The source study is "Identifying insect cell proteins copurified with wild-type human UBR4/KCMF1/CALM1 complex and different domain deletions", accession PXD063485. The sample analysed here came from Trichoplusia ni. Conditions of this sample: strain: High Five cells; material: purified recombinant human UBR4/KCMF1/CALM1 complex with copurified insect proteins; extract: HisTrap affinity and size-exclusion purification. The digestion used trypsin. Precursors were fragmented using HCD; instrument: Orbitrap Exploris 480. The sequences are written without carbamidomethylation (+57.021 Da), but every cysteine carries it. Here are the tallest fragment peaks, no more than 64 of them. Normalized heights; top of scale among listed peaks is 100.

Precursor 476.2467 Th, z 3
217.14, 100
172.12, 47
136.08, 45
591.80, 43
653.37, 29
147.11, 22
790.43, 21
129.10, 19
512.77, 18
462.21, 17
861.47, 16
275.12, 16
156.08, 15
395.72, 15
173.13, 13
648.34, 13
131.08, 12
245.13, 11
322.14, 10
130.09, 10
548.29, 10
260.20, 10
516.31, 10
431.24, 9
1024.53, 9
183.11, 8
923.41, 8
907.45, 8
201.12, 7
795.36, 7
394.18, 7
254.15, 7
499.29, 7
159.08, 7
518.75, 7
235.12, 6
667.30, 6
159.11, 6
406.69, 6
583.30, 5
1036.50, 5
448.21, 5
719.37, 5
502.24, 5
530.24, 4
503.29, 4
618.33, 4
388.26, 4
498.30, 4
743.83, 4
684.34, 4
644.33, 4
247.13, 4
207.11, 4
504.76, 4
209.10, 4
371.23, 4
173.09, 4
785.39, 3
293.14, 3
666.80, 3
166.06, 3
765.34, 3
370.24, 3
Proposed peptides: {"MLSAYAHHQQLK": "99%"}
Precursor mass error: -0.3 ppm; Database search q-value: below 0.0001; Protein match: Fibrosin-1-like protein isoform X1 (LOC113498910, A0A7E5W377); Position in protein: 1312-1323
Interpreted peaks:
ion	m/z
y1-H2O	129.10
y1-NH3	130.09
int. SA-CO	131.08
immonium Y	136.08
y1	147.11
int. SA	159.08
int. LS-CO	173.13
int. LS-H2O	183.11
int. LS	201.12
int. AH	209.10
a2	217.14
b2	245.13
int. HH-CO	247.13
y2	260.20
int. HH	275.12
int. SAY	322.14
y3-H2O	370.24
y3-NH3	371.23
y3	388.26
y6 2+	395.72
y7 2+	431.24
y4-H2O	498.30
y4-NH3	499.29
y8 2+	512.77
y4	516.31
y9 2+	548.29
y10-NH3 2+	583.30
y10 2+	591.80
y11 2+	648.34
y5	653.37
y6	790.43
y7	861.47
y8	1024.53